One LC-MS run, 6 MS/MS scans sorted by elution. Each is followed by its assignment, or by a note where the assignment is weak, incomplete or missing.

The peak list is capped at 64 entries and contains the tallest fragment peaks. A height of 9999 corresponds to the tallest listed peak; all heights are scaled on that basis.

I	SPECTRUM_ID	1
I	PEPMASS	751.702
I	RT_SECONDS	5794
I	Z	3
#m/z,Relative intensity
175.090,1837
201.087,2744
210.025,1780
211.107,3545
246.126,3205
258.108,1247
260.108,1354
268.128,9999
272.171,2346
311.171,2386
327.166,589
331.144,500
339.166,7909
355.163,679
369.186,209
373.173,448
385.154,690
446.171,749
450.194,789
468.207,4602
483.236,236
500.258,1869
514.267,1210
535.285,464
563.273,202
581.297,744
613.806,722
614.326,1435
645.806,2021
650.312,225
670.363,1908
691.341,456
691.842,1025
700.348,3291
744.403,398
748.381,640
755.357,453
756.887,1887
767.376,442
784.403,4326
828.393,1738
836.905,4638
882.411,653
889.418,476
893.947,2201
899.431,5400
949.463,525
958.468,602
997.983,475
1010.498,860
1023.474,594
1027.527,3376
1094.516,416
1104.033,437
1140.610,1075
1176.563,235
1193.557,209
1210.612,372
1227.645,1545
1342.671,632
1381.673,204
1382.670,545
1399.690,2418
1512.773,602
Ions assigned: 268.128 = b3 | 339.166 = b4 | 899.431 = y8 | 836.905 = y15++ | 468.207 = b5 | 784.403 = y7 | 211.107 = b2 | 1027.527 = y9 | 700.348 = y13++ | 201.087 = internal-AE | 1399.690 = y13 | 311.171 = a4 | 272.171 = y2 | 670.363 = y6 | 756.887 = y14++ | 500.258 = y4 | 828.393 = y15-NH3++ | 1227.645 = y11 | 614.326 = y11++ | 258.108 = internal-GAE | 514.267 = y9++ | 1140.610 = y10 | 691.842 = y13-NH3++ | 1010.498 = y9-NH3 | 450.194 = b5-H2O | 446.171 = internal-C[+57.0215]IGD | 581.297 = b6 | 882.411 = y8-NH3 | 748.381 = y14-NH3++ | 1342.671 = y12 | 1512.773 = y14 | 1382.670 = y13-NH3 | 949.463 = y17-NH3++ | 331.144 = internal-C[+57.0215]IG | 691.341 = y13-H2O++ | 373.173 = internal-IGDS | 767.376 = y7-NH3 | 1210.612 = y11-NH3 | 369.186 = y3-NH3 | 1381.673 = y13-H2O
Rank 1: LN[-17.0265]GAEIC[+57.0215]IGDSLKDNGINNPR, probability 75% or other, probability 25%
Neutral mass: 2252.084 Da

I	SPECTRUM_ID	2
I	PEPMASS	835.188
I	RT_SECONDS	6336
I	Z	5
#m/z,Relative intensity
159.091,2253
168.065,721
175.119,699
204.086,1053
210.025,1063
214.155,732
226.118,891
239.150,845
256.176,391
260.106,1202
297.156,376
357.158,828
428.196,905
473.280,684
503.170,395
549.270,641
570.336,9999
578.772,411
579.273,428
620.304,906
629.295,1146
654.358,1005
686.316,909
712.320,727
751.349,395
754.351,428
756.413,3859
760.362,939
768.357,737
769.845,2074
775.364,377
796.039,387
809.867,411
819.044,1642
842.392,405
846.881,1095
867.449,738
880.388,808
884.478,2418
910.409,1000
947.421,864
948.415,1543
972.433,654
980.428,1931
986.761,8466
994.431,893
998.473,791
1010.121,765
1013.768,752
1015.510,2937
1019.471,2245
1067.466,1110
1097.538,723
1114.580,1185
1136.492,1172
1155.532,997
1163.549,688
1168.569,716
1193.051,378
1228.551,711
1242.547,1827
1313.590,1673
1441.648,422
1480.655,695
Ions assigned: 570.336 = y5 | 986.761 = b27+++ | 756.413 = y6 | 1015.510 = y8 | 884.478 = y7 | 159.091 = Imm-W | 1019.471 = b9 | 819.044 = b22+++ | 948.415 = b26+++ | 260.106 = internal-MQ | 1114.580 = y9 | 629.295 = b11++ | 1067.466 = b19++ | 846.881 = b16++ | 654.358 = b6 | 686.316 = b13++ | 239.150 = b2-NH3 | 867.449 = y7-NH3 | 175.119 = y1 | 473.280 = y4 | 579.273 = b10++ M+1 | 578.772 = b10++ | 809.867 = b15-NH3++ | 256.176 = b2
Rank 1: VRPVSDYSDHTGGYTGMYFHLASGEN[+0.9840]DVVMQWPALNR with an M+1 precursor, probability 55% or VRPVSDYSDHTGGYTGMYFHLASGENDVVMQWPALNR with an M+2 precursor, probability 35%
A deamidated peptide is hard to tell from a heavier isotope of the unmodified one.
Neutral mass: 4170.904 Da (M+1 peak)

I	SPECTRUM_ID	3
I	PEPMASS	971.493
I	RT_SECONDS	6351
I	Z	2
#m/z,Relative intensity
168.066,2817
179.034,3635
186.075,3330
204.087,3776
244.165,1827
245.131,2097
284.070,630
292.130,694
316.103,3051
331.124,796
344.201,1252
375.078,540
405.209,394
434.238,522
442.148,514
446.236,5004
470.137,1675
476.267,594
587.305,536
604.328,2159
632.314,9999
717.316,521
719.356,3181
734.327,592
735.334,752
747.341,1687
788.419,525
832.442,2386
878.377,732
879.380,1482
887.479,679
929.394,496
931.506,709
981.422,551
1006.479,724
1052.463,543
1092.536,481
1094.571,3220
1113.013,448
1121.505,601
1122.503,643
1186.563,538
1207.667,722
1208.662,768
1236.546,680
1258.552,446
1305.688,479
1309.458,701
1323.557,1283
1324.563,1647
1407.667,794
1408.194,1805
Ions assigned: 1094.571 = y9 | 719.356 = y6 | 832.442 = y7 | 604.328 = y5 | 331.124 = b4 | 1208.662 = y10 M+1 | 735.334 = b7 | 1207.667 = y10 | 931.506 = y8 | 476.267 = y4 | 587.305 = y5-NH3 | 717.316 = b7-H2O | 1092.536 = b10-H2O
Rank 1: SGGEYQLIYVLN[+0.9840]QDTIK, probability 98%
PTMs: deamidation on N12
Elemental formula: C87H136N20O30
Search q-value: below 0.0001
Neutral mass: 1940.971 Da

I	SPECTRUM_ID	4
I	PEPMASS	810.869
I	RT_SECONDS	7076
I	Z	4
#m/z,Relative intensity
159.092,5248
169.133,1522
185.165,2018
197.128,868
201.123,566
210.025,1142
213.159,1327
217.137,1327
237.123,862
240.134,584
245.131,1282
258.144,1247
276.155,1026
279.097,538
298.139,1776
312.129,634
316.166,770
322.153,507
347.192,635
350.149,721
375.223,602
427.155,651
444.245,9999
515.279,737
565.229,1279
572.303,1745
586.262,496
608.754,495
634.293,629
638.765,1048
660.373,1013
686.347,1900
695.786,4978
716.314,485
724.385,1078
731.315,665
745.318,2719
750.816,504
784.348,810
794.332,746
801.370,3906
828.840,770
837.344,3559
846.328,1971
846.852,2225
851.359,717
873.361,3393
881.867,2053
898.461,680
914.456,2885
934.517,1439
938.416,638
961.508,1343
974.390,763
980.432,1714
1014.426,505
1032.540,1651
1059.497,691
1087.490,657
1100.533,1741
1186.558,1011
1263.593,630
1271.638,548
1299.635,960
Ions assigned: 444.245 = y4 | 159.092 = Imm-W | 695.786 = b12++ | 801.370 = y8 | 837.344 = b15-H2O++ | 873.361 = b16-NH3++ | 914.456 = y9 | 745.318 = b13++ | 881.867 = b16++ | 686.347 = y7 | 298.139 = internal-PAE | 572.303 = y6 | 1100.533 = y10 | 565.229 = b10++ | 258.144 = y5++ | 638.765 = b11++ | 276.155 = y2 | 784.348 = y8-NH3 | 515.279 = y5 | 350.149 = internal-YW | 851.359 = b8 | 427.155 = b4 | 938.416 = b17++ | 347.192 = y3 | 312.129 = b3 | 1263.593 = y11 | 240.134 = internal-APA | 201.123 = internal-VT | 279.097 = internal-YD | 322.153 = internal-YW-CO | 1014.426 = b9
Rank 1: SSHDSVTHYDFNVDSAITYWLDNGAPAEK with an M+1 precursor, probability 99%
PTMs: none
Elemental formula: C143H203N37O50
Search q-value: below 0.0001
Neutral mass: 3239.447 Da (M+1 peak)

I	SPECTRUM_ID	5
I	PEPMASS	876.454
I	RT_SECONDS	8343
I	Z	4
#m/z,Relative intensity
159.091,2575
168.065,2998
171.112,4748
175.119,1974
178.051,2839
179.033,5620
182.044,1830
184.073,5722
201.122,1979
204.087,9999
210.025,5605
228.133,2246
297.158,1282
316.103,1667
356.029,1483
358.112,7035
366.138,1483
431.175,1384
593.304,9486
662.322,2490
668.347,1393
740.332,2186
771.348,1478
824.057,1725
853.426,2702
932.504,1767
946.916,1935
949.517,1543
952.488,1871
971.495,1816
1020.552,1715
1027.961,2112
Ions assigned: 593.304 = y5 | 171.112 = b2 | 853.426 = y7 | 228.133 = internal-AGV | 740.332 = y6 | 175.119 = y1 | 952.488 = y8 | 1020.552 = b10 | 949.517 = b9 | 668.347 = b13++ | 297.158 = y5++
Rank 1: VAVSEVVHQASLDVDEAGVTAAAATGVVLM[+15.9949]PFSSR with an M+3 precursor, probability 90%
PTMs: oxidation on M30
Elemental formula: C151H247N41O52S
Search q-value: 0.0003
Neutral mass: 3501.787 Da (M+3 peak)

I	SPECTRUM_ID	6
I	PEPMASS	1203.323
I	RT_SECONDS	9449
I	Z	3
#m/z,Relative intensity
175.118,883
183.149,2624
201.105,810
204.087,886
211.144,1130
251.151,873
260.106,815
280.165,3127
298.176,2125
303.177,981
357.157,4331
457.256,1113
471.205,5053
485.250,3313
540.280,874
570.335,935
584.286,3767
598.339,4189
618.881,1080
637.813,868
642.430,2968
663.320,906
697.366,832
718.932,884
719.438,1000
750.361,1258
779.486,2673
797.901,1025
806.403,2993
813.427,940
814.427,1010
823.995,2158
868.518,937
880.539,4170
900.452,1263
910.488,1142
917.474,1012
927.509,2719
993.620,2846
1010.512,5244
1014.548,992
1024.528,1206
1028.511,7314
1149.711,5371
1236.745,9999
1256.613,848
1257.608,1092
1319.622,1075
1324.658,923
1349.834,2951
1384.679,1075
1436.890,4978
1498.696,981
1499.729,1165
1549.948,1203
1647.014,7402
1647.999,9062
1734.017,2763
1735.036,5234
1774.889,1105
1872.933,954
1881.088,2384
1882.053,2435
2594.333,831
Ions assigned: 1236.745 = y12 | 1647.014 = y16 | 1028.511 = b9 | 1149.711 = y11 | 1010.512 = b9-H2O | 357.157 = internal-QPM | 598.339 = b5 | 880.539 = y8 | 485.250 = b4 | 280.165 = internal-SPI-H2O | 642.430 = y6 | 1349.834 = y13 | 993.620 = y9 | 1734.017 = y17 | 779.486 = y7 | 183.149 = internal-PI-CO | 1881.088 = y18 | 823.995 = y16++ | 298.176 = internal-SPI | 900.452 = b8 | 750.361 = b13++ | 1549.948 = y15 | 211.144 = internal-PI | 457.256 = a4 | 1257.608 = b11 M+1 | 618.881 = y12++ | 1384.679 = b12 | 797.901 = b14-H2O++ | 814.427 = b7 M+1 | 719.438 = y14++ M+1 | 303.177 = y3 | 1872.933 = b16 | 813.427 = b7 | 718.932 = y14++ | 175.118 = y1 | 251.151 = internal-HL | 1256.613 = b11 | 260.106 = internal-MQ
Rank 1: LYAHLSQSQPMQN[+0.9840]LLFSPISISGVLTHLLLGAR with an M+2 precursor, probability 45% or LYAHLSQSQPMQNLLFSPISISGVLTHLLLGAR with an M+3 precursor, probability 40% or other, probability 15%
A deamidated peptide is hard to tell from a heavier isotope of the unmodified one.
Neutral mass: 3606.947 Da (M+2 peak)

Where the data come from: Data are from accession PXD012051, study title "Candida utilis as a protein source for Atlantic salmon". Sample origin: Salmo salar. Recorded for this sample: material: blood plasma. The peptides result from digestion with trypsin. The data come from Q Exactive.